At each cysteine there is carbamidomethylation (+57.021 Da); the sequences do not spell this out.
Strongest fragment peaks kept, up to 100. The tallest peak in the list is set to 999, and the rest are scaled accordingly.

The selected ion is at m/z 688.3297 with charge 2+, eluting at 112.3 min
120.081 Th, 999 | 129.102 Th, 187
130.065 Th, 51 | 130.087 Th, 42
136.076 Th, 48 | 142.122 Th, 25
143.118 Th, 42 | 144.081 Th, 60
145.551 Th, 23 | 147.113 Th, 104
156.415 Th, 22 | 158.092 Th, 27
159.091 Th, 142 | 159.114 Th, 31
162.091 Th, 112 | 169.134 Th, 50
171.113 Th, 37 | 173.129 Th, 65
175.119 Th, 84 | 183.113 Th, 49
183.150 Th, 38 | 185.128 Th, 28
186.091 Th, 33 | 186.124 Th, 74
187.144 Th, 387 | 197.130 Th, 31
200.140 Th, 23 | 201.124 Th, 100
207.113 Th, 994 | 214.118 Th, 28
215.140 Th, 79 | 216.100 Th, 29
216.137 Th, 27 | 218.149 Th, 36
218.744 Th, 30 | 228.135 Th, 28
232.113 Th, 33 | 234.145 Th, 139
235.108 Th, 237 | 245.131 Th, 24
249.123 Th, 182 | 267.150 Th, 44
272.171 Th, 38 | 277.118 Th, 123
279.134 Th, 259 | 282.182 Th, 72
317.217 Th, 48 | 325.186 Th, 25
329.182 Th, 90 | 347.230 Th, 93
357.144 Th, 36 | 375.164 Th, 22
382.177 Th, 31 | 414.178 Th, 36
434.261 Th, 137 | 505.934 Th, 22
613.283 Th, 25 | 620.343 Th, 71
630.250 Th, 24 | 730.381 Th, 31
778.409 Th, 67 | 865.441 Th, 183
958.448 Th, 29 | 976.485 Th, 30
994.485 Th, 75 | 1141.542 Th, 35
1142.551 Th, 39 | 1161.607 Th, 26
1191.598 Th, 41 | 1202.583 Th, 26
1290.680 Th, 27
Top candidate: SFFESGTWSLSK (99%)
Modified residues: none
Molecular formula: C64H90N14O20
Explained intensity: 62%
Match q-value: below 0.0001
Precursor neutral mass: 1374.645 Da
Stretches of unproven order: S1-F2, G6-T7
Assignments: 147.113 y1+ +K, 234.145 y2+ +S, 347.230 y3+ +L, 434.261 y4+ +S, 620.343 y5+ +W, 778.409 y7+ +GT, 865.441 y8+ +S, 994.485 y9+ +E, 235.108 b2+ +SF, 382.177 b3+ +F, 129.102 y1-H2O+, 130.087 y1-NH3+, 216.137 y2-H2O+, 207.113 a2+, 173.129 internal SL-CO, 183.113 internal SL-H2O, 201.124 internal SL, 249.123 internal FE-CO, 277.118 internal FE, 375.164 internal TWS, 120.081 imm(F), 159.091 imm(W)

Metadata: Species listed for the study: Candida albicans and Proteus mirabilis HI4320. Sample details: strain: HI4320; medium: KBM cell culture medium; treatment: none (unconditioned medium); time: 5 h. Proteolysis was carried out with trypsin. Data were collected on Q Exactive HF.